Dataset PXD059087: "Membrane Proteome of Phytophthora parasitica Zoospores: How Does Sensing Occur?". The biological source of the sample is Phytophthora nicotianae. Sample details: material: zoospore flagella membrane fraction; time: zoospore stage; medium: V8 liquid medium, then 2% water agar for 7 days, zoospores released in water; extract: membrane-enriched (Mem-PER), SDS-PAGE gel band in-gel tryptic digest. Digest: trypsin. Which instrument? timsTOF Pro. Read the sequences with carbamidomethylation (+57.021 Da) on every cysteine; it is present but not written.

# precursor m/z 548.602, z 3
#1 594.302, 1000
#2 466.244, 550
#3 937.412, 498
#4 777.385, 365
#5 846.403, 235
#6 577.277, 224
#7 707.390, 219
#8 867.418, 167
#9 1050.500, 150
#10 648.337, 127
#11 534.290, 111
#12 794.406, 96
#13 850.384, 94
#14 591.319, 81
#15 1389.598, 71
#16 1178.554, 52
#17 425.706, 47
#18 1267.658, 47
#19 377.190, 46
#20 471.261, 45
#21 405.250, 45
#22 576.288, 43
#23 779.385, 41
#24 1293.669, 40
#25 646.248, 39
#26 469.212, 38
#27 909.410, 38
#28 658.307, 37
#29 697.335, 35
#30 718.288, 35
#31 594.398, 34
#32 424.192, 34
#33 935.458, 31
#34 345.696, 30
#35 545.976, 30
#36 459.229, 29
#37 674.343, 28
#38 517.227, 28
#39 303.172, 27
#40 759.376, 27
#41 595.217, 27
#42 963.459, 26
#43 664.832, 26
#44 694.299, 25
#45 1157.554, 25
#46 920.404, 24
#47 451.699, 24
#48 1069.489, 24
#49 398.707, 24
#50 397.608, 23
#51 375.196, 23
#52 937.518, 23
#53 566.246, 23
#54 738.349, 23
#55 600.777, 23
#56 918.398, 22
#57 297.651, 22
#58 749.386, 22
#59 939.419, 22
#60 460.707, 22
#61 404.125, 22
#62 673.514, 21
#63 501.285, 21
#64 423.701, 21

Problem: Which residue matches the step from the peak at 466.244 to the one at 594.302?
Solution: The residue mass of glutamine (Q) is 128.059, which matches the gap of 128.058.

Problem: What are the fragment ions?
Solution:
m/z 303.172: y3 +GAR
m/z 466.244: y4 +Y
m/z 594.302: y5 +Q
m/z 297.651: y5^2+
m/z 707.390: y6 +I
m/z 867.418: y7 +C
m/z 405.250: b3 +KYL
m/z 534.290: b4 +E
m/z 591.319: b5 +G
m/z 648.337: b6 +G
m/z 777.385: b7 +E
m/z 937.412: b8 +C
m/z 469.212: b8^2+
m/z 1050.500: b9 +I
m/z 1178.554: b10 +Q
m/z 577.277: y5-17
m/z 850.384: y7-17
m/z 759.376: b7-18
m/z 517.227: b9-17^2+
m/z 749.386: a7
m/z 404.125: internal GGEC

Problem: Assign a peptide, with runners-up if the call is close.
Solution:
  KYLEGGECIQYGAR	99%

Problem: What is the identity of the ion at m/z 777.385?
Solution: m/z 777.385 is identified as b7, representing the first 7 residues (KYLEGGE), charge 1+.